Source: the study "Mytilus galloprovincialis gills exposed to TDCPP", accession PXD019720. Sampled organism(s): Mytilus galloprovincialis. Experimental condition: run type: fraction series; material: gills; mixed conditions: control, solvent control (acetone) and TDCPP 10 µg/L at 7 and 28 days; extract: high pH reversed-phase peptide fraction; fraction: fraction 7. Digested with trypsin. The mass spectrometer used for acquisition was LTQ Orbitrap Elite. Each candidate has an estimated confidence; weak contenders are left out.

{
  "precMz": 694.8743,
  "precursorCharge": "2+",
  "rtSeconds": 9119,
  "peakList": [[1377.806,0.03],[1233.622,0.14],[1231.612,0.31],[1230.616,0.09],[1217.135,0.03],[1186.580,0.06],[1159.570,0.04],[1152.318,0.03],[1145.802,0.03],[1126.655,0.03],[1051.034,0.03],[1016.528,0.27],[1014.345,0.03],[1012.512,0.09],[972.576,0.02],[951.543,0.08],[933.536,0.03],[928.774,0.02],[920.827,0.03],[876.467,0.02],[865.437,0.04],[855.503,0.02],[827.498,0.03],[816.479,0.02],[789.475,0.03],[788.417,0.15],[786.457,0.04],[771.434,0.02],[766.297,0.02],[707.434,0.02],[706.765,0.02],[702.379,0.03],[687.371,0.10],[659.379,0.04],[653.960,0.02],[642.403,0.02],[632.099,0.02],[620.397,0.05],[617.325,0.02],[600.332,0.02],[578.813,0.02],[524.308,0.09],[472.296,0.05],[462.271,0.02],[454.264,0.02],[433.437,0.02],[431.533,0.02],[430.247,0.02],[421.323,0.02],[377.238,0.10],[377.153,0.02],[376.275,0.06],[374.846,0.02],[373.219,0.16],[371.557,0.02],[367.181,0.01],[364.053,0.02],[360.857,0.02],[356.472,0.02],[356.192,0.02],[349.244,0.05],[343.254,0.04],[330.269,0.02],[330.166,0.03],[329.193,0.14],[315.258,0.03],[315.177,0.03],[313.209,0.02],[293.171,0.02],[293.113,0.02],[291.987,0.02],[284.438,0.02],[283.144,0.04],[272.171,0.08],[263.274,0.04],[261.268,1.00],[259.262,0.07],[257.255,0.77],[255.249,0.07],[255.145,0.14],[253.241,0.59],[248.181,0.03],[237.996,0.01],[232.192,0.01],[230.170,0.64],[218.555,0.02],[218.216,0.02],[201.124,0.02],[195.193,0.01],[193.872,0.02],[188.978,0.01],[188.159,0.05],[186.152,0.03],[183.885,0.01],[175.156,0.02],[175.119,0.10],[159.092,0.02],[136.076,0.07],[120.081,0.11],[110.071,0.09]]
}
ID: (tmt)-FFYTLDTPR
Conf.: 99%
Close rivals: none close
Modified residues: a TMT 6/10/11-plex tag on the N-terminus; Formula: C64[13C]4H98N13[15N]O17; Mass error: +0.1 ppm; Bonds covered: 7 of 8; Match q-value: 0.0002; Observed mass: 1387.734 Da; Residues whose order the peaks leave open: L5-D6
Identified fragments: {"230.170": "tag ion", "1016.528": "b6", "373.219": "y3", "788.417": "b4", "255.145": "y2-NH3", "120.081": "F immonium", "687.371": "b3", "377.238": "b1", "175.119": "y1", "524.308": "b2", "1012.512": "y8", "272.171": "y2", "136.076": "Y immonium", "349.244": "a1", "659.379": "a3", "865.437": "y7", "702.379": "y6", "330.166": "internal-TLD", "356.192": "y3-NH3"}